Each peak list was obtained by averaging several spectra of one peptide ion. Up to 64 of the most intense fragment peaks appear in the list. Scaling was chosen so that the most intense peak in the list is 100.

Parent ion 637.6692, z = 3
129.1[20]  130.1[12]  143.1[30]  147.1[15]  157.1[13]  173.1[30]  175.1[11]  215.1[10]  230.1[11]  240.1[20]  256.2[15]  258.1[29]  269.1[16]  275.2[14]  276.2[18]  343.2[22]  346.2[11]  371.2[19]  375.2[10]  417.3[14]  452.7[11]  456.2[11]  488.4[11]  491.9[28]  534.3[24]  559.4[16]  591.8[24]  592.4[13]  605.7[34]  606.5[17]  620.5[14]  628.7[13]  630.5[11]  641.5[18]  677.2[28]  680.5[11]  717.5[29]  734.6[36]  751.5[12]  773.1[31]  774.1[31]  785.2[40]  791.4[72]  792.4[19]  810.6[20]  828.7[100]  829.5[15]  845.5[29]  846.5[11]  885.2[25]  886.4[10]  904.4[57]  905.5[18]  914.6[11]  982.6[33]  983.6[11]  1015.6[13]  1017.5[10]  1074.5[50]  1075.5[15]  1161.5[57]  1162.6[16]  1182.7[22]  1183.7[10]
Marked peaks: 143.1 (b2), 147.1 (y1), 256.2 (b3), 275.2 (y3), 343.2 (b4), 346.2 (y4), 417.3 (y5), 488.4 (y6), 491.9 (y11^2), 559.4 (y7), 591.8 (y13^2), 630.5 (y8), 641.5 (y14^2 or b13^2), 677.2 (y15^2 or b14^2), 717.5 (y9), 734.6 (y16^2), 785.2 (y17^2), 828.7 (y18^2), 845.5 (y10), 846.5 (y10 13C), 885.2 (y19^2), 982.6 (y11), 983.6 (y11 13C), 1182.7 (y13), 1183.7 (y13 13C)
Best candidate: AALSTDAVSLHQSAAAAAGAK, 99%
Modifications: none
Formula: C80H135N25O29
Calculated monoisotopic mass: 1909.9858 Da

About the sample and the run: The sample was prepared from Zea mays. The peptide ions were fragmented by HCD. Fragments were measured at unit resolution, so match them within 0.5 m/z.